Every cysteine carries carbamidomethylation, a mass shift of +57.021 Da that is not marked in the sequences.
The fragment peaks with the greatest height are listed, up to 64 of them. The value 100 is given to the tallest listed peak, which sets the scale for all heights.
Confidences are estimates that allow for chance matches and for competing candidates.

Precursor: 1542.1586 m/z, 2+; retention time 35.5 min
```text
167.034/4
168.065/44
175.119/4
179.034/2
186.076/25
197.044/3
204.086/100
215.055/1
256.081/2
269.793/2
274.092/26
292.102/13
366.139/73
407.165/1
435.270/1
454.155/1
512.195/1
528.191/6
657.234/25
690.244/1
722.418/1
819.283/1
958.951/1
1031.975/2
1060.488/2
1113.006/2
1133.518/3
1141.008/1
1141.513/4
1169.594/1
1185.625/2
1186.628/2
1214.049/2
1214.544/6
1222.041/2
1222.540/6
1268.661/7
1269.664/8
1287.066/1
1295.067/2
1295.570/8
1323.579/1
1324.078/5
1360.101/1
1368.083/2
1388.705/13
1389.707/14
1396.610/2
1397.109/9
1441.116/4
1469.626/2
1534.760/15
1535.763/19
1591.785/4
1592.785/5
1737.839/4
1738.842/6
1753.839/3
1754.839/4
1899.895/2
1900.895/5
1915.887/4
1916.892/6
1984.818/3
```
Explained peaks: 175.12 (y1 +R) | 435.27 (y3 +LF) | 722.42 (y6 +TSV) | 168.07 (oxonium HexNAc-2H2O) | 186.08 (oxonium HexNAc-H2O) | 204.09 (oxonium HexNAc) | 274.09 (oxonium NeuAc-H2O) | 292.10 (oxonium NeuAc) | 366.14 (oxonium HexHexNAc) | 512.20 (oxonium HexHexNAcFuc) | 528.19 (oxonium Hex2HexNAc) | 657.23 (oxonium HexHexNAcNeuAc) | 1185.63 (Y0) | 1388.71 (Y1) | 1534.76 (Y1+Fuc) | 1591.79 (Y2) | 1737.84 (Y2+Fuc) | 1753.84 (Y3) | 1915.89 (Y4) | 1186.63 (Y0 M+1) | 1389.71 (Y1 M+1) | 1535.76 (Y1+Fuc M+1) | 1592.79 (Y2 M+1) | 1738.84 (Y2+Fuc M+1) | 1754.84 (Y3 M+1) | 1916.89 (Y4 M+1)
Likeliest peptide: SYN(+1897.68)VTSVLFR
Probability correct: 90%
Alternatives: none
PTMs: an N-glycan of composition HexNAc4Hex4Fuc1NeuAc1 on N3; Monoisotopic mass: 3082.3011 Da; Precursor error: +0.5 ppm; Matched intensity: 79%; Bond coverage: 3 of 9; Order not shown by the fragments: S1-V4, T5-V7, L8-F9

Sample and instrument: Digestion enzyme: trypsin. Peptides were fragmented with HCD.